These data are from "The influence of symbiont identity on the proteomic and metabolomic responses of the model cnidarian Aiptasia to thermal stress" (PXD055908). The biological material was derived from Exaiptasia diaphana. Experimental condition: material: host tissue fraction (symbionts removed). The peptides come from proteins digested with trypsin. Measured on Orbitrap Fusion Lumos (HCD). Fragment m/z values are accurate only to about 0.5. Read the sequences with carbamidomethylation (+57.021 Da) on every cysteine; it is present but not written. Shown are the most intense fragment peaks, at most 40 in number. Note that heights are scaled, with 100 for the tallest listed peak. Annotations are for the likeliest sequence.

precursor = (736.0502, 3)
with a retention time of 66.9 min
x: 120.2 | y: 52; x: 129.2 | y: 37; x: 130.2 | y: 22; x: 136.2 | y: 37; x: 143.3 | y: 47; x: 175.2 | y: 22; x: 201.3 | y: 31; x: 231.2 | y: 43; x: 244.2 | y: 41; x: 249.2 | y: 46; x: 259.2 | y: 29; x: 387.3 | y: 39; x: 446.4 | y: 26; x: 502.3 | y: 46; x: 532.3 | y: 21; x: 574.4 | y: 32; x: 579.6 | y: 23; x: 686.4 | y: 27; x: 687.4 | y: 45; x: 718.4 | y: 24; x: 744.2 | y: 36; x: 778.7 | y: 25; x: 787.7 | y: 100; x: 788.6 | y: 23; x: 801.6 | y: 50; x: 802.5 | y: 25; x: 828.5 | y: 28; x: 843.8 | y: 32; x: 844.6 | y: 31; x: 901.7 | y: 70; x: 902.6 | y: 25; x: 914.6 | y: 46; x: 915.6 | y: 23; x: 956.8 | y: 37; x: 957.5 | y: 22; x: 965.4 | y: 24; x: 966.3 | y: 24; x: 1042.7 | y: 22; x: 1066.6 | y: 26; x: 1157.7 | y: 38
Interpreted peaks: 175.2 [y1] | 446.4 [y4] | 574.4 [y5] | 687.4 [y6] | 801.6 [y7] | 914.6 [y8] | 1042.7 [y9] | 1157.7 [y10] | 579.6 [y10++] | 686.4 [y12++] | 744.2 [y13++] | 787.7 [y14++] | 843.8 [y15++] | 901.7 [y16++] | 965.4 [y17++] | 244.2 [y2-H2O] | 778.7 [y14-H2O++] | 259.2 [b2-H2O] | 249.2 [a2] | 120.2 [imm(F)] | 802.5 [y7 M+1] | 915.6 [y8 M+1]
Proposed sequence: EFQDLSDTIDKLNLQALSR
Match confidence: secure, 99%
Alternatives: none found
Chemical formula: C95H156N26O34; Theoretical neutral mass: 2205.1277 Da; Matched intensity: 60%; Backbone bonds with an ion: 14 of 18; Neutral mass: 2205.129 Da